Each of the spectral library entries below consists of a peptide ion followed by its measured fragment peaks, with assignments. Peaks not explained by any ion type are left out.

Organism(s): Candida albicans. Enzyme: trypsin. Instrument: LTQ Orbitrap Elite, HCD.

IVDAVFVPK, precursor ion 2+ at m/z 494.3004
120.082 90 immonium F
129.103 52 y1-18
130.087 14 y1-17
147.114 30 y1
185.166 100 a2
187.072 10 int(DA)
197.129 10 int(VP)
213.161 22 b2
226.156 9 y2-18
244.167 57 y2
247.147 6 int(VF)
286.141 47 int(VDA)
343.236 7 y3
433.210 31 int(DAVF)
775.439 17 y7
Est. probability: 99%

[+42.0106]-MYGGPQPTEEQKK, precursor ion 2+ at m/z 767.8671
101.072 18 immonium Q
129.103 13 y1-18
130.087 6 y1-17
136.076 100 immonium Y
146.064 8 a1
147.113 11 y1
155.082 6 int(GP)
221.093 14 int(YG)
226.120 41 int(PQ)
275.209 8 y2
278.115 17 int(YGG)
283.142 10 int(GPQ)
337.123 19 b2
340.164 8 int(GGPQ)
394.145 20 b3
451.167 12 b4
485.748 7 y8-17(2+)
532.312 8 y4
542.789 13 y9(2+)
571.298 14 y10(2+)
585.254 8 int(PTEEQ)
599.811 11 y11(2+)
661.357 7 y5
681.341 15 y12(2+)
713.350 10 int(PTEEQK)
841.449 7 y7-18
859.456 95 y7
970.489 8 y8-17
1084.569 18 y9
1141.592 11 y10
1198.611 19 y11
Est. probability: 99%